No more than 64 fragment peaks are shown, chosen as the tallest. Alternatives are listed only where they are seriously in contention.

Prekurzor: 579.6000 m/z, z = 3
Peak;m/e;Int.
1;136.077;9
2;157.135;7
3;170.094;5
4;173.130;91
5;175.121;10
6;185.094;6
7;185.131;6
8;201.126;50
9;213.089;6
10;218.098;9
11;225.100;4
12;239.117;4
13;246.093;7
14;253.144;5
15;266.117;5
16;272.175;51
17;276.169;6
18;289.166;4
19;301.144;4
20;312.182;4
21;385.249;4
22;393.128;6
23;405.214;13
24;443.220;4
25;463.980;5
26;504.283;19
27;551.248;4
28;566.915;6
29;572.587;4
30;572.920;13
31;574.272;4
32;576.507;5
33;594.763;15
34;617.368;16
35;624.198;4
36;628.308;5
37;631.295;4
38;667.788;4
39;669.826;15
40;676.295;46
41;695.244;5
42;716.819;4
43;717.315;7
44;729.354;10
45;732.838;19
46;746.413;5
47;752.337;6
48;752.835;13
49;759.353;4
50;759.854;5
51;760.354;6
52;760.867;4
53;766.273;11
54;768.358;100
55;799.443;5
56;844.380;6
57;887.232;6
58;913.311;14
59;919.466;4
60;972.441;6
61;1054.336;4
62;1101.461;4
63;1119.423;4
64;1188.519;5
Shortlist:
  TVAIYSEQDTGQMHR isolated at M+1 (0.90)
Formula: C72H114N22O26S
Calculated monoisotopic mass: 1734.7995 Da
Explained intensity: 56%
Cleavages seen: 12 of 14
Protein match: Pyruvate carboxylase, mitochondrial (PC, P11498)
Location: 63-77
Neutral mass: 1735.778 Da (M+1 peak)
Labelled peaks: y1 175.121 | y2 312.182 | y3 443.220 | y5 628.308 | y6 729.354 | y7 844.380 | y8 972.441 | y9(2+) 551.248 | y10 1188.519 | y10(2+) 594.763 | y11(2+) 676.295 | y12(2+) 732.838 | y13(2+) 768.358 | b2 201.126 | b4 385.249 | y11-NH3(2+) 667.788 | y13-H2O(2+) 759.353 | a2 173.130 | internal AI-CO 157.135 | internal AI 185.131 | imm(Y) 136.077 | y13-H2O(2+) iso1 759.854 | y13-H2O(2+) iso2 760.354

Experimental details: Sample source (organism): Homo sapiens. The proteins were cleaved with trypsin. The experiment used HCD for fragmentation.